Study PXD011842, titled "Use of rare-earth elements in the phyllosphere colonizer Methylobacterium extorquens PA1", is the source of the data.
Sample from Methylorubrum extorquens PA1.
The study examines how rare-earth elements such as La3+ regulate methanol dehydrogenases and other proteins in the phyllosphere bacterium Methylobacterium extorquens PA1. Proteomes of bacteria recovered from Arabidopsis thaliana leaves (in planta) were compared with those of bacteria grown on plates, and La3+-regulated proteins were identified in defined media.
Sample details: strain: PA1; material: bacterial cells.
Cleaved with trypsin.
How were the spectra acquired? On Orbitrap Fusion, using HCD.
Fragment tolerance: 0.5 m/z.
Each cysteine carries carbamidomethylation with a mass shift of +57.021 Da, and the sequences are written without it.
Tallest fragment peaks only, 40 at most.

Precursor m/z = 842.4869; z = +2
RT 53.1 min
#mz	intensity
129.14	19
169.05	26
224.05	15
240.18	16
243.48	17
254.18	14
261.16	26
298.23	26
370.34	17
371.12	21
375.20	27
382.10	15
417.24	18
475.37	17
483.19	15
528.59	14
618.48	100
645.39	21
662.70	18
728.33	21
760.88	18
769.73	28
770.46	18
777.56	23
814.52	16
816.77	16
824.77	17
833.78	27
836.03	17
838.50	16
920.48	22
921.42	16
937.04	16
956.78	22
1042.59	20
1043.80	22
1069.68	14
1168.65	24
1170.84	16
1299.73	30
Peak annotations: 261.16 (y2), 417.24 (y4), 728.33 (y7), 1042.59 (y10), 1299.73 (y12), 1069.68 (b10), 1168.65 (b11), 129.14 (y1-H2O), 838.50 (y8-H2O), 254.18 (b3-H2O), 833.78 (precursor-H2O++)
ID: ISAIEKGEQIVVGVNK [near certain, 99%]
Modified residues: none
Formula: C74H130N20O24
Calculated mass: 1682.9567 Da
Mass error: +1.5 ppm
Share of listed intensity explained: 27%
Bonds covered: 7 of 15
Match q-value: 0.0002
Protein match: Protein meaA (KEC54_01200, A0AAX3WFR7)
Position in protein: 394-409
Residues whose order the peaks leave open: I1-I4, E5-K6, G7-Q9, G13-V14, N15-K16